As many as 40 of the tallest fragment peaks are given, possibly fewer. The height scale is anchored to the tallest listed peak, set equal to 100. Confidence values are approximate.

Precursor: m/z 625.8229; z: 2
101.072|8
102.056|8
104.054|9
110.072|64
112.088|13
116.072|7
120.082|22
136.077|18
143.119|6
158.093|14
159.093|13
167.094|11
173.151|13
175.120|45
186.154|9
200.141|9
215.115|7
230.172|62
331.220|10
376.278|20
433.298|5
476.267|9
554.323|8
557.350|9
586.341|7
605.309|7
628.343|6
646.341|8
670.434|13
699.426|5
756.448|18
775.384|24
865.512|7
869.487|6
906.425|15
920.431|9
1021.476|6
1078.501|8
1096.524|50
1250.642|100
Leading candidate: [+229.1629]-TWEEMLGR 99%
Chemical formula: C52[13C]4H88N13[15N]O16S
Error: -1.2 ppm
Bond coverage: 5 of 7
Measured neutral mass: 1249.631 Da
Stretches of unproven order: W2-E3, L6-G7
Interpreted peaks: 102.06 -> imm. E, 104.05 -> imm. M, 112.09 -> imm. R-NH3, 158.09 -> y1-NH3, 159.09 -> imm. W, 175.12 -> y1, 215.12 -> y2-NH3, 230.17 -> cleaved tag, 331.22 -> b1, 476.27 -> y4, 605.31 -> y5, 646.34 -> b3, 775.38 -> b4, 906.43 -> b5, 920.43 -> y7, 1250.64 -> precursor

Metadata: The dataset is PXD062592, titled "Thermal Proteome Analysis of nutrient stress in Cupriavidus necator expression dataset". organism=Cupriavidus necator H16. Sample conditions: strain: H16; material: cells. For digestion, trypsin was used. MS used: Q Exactive. The software merged each recognised isotope cluster into one peak at charge 1.